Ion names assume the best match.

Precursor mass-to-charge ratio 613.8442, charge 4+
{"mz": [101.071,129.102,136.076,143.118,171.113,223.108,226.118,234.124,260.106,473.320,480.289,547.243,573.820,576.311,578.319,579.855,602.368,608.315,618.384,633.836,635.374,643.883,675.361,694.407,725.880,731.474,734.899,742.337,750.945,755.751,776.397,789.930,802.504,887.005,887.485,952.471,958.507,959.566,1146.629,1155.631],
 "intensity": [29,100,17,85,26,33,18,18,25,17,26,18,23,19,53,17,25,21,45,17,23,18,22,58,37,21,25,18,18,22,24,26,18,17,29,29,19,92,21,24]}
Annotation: y4 at 473.320, y5 at 602.368, y8 at 959.566, y8^2 at 480.289, y10^2 at 579.855, y11^2 at 643.883, y12^2 at 694.407, y13^2 at 750.945, y16^2 at 887.005, b2 at 171.113, b9 at 952.471, y1-H2O at 129.102, y11-NH3^2 at 635.374, a2 at 143.118, immonium Q at 101.071
Assignment: GLQMHIGSQLTQAKPFLEAVRK (prob. 0.90)
Calculated monoisotopic mass: 2451.3420 Da; Precursor error: +2.3 ppm; Bond coverage: 9 of 21; Species: Akkermansia muciniphila; Stretches of unproven order: G1-L2, Q3-I6, G7-Q9, A13-K14, P15-L17, A19-K22

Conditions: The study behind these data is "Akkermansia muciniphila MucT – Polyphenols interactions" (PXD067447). The sample originates from Akkermansia muciniphila ATCC BAA-835. For digestion, trypsin was used. Peptides were fragmented with HCD and the spectra were recorded on Orbitrap Exploris 480.